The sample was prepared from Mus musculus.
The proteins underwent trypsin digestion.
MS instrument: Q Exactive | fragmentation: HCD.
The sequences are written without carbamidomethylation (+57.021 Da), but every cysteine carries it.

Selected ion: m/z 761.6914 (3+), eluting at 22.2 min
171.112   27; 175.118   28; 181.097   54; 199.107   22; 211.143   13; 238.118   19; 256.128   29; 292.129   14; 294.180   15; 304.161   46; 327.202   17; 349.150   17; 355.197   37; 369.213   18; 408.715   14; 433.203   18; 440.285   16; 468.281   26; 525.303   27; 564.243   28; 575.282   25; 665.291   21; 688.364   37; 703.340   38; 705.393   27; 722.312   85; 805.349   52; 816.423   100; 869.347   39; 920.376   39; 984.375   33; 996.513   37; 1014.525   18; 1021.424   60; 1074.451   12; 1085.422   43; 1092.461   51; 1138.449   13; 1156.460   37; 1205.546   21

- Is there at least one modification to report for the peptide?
  Yep: oxidation on M15 and deamidation on Q19.

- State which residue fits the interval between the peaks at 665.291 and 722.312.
  gap=57.021; residue=glycine (G); residue mass=57.021

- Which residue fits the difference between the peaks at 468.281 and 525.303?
  The observed gap, 57.022, agrees with the residue mass of glycine (G), 57.021.

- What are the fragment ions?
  {"y(1)": 175.118, "y(2)": 304.161, "y(3)": 433.203, "y(4)": 564.243, "y(5)": 665.291, "y(6)": 722.312, "y(7)": 869.347, "y(8)": 984.375, "y(9)": 1085.422, "y(10)": 1156.460, "b(2)": 211.143, "b(4)": 369.213, "b(5)": 468.281, "b(6)": 525.303, "b(7)": 688.364, "b(8)": 816.423, "b(10)": 1014.525, "y(7)-64": 805.349, "y(8)-64": 920.376, "y(9)-64": 1021.424, "y(10)-64": 1092.461, "y(10)-18": 1138.449, "y(11)-64": 1205.546, "b(10)-18": 996.513, "a(5)": 440.285, "internal AV": 171.112, "internal PT-18": 181.097, "internal PT": 199.107, "internal PSA-18": 238.118, "internal PSA": 256.128, "internal YQ": 292.129, "internal GYQ": 349.150, "internal PSAV": 355.197, "internal PSAVGY": 575.282}

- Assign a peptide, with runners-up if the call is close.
  IPSAVGYQPTLATDM[Oxidation]GTMQ[Deamidated]ER
Estimated confidence: confident
Close rivals: none

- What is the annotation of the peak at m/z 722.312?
  Peak at m/z 722.312, assigned y(6): the last 6 residues (GTMQER), charge 1+.